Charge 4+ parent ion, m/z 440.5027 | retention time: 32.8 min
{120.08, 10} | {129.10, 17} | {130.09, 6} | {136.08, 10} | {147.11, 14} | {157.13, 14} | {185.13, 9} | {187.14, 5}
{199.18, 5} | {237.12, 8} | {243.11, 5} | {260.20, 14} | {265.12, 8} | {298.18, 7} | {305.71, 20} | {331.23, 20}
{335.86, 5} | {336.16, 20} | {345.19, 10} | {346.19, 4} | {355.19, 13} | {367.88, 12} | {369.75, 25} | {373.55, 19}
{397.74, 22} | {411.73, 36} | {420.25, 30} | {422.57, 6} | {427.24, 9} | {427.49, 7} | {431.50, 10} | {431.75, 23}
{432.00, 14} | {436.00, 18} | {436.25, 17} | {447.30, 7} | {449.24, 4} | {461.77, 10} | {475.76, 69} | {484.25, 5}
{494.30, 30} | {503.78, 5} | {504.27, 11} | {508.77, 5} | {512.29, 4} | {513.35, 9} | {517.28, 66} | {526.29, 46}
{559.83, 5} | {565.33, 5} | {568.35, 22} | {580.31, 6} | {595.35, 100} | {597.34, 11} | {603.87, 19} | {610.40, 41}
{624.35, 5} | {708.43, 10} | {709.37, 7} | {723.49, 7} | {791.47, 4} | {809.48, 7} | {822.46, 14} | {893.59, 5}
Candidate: LARHSSGLQTLTYALK
Reliability: almost certain, 99%
Precursor error: +1.6 ppm
Share of listed intensity explained: 60%
Backbone bonds with an ion: 11 of 15
Stretches of unproven order: L1-A2, R3-S5, S6-G7
Ion assignments:
147.11  y1
260.20  y2
331.23  y3
494.30  y4
595.35  y5
298.18  y5++
708.43  y6
809.48  y7
185.13  b2
565.33  b5
709.37  b7
355.19  b7++
822.46  b8
411.73  b8++
475.76  b9++
526.29  b10++
422.57  b12+++
129.10  y1-H2O
130.09  y1-NH3
791.47  y7-H2O
346.19  b7-H2O++
517.28  b10-H2O++
624.35  b12-H2O++
157.13  a2
436.00  parent-H2O++++
436.25  parent-NH3++++
237.12  int TY-CO
265.12  int TY
336.16  int TYA
449.24  int LTYA
136.08  imm. Y

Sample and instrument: The sample: run type: standard. Fragment ions were generated by HCD. Sample: chemically synthesised peptides.